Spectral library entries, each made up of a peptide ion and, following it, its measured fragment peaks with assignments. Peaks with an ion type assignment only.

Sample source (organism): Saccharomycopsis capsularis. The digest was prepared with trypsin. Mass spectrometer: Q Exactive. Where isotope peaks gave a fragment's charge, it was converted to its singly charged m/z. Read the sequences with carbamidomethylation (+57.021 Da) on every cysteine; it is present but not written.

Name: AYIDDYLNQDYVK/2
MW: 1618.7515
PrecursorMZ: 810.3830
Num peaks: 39
129.1026 5 y1-H2O
130.0861 9 y1-NH3
136.0753 94 Y immonium
147.1124 15 y1
201.1232 3 internal ID-CO
207.1122 100 a2
228.1329 2 internal LN
229.1187 5 internal ID
235.1071 68 b2
243.1088 5 internal NQ
244.0910 3 internal QD
246.1801 6 y2
249.1586 10 internal YI-CO
251.1020 6 internal DY-CO
277.1538 5 internal YI
279.0974 7 internal DY
344.1441 11 internal IDD
348.1908 2 b3
358.1345 8 internal NQD
392.1800 6 internal YID
394.1250 11 internal DDY
407.1544 3 internal QDY
409.2454 7 y3
463.2171 3 b4
471.2211 3 internal LNQD
507.2073 3 internal YIDD
521.1964 3 internal NQDY
524.2693 8 y4
560.2362 1 b5-H2O
578.2407 2 b5
635.2985 4 y5-NH3
652.3257 5 y5
749.3409 4 y6-NH3
766.3699 31 y6
879.4554 16 y7
1042.5157 10 y8
1157.5367 11 y9
1272.5640 19 y10
1385.6417 2 y11
Probability: 99%